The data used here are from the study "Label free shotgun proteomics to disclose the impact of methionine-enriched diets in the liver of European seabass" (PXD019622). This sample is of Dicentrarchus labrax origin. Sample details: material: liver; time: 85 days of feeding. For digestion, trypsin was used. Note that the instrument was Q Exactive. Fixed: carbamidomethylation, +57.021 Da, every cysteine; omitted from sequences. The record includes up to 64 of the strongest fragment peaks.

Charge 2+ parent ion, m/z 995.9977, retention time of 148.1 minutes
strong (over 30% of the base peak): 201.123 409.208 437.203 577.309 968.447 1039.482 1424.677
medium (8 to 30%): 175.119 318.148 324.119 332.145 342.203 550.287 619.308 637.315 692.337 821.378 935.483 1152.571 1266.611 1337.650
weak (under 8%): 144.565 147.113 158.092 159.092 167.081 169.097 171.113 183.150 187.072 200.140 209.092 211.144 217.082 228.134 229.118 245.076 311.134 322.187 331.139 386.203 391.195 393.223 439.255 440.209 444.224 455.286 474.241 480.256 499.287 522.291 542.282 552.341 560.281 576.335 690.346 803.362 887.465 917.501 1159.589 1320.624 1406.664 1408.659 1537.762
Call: QPDILSANLAFEDPSAFR (0.99)
Calculated mass: 1989.9796 Da; Precursor error: +0.6 ppm; Share of listed intensity explained: 73%; Protein's organism: Dicentrarchus labrax
Fragment ions: y5 at 577.309, b4-NH3 at 437.203, y13 at 1424.677, y9 at 1039.482, y8 at 968.447, internal LS at 201.123, b5-NH3 at 550.287, b9-NH3 at 935.483, y11 at 1266.611, y12 at 1337.650, b3-NH3 at 324.119, y6 at 692.337, y7 at 821.378, y10 at 1152.571, internal DIL at 342.203, b6-NH3 at 637.315, y1 at 175.119, y14 at 1537.762, b2-NH3 at 209.092, internal LSAN at 386.203, y2 at 322.187, internal DI at 229.118, y3 at 393.223, y13-H2O at 1406.664, y12-NH3 at 1320.624, internal ED at 245.076, y4 at 480.256, internal NL at 228.134, internal NL-CO at 200.140, y5-NH3 at 560.281, y7-H2O at 803.362, y1-NH3 at 158.092, internal ED-CO at 217.082, internal PDIL at 439.255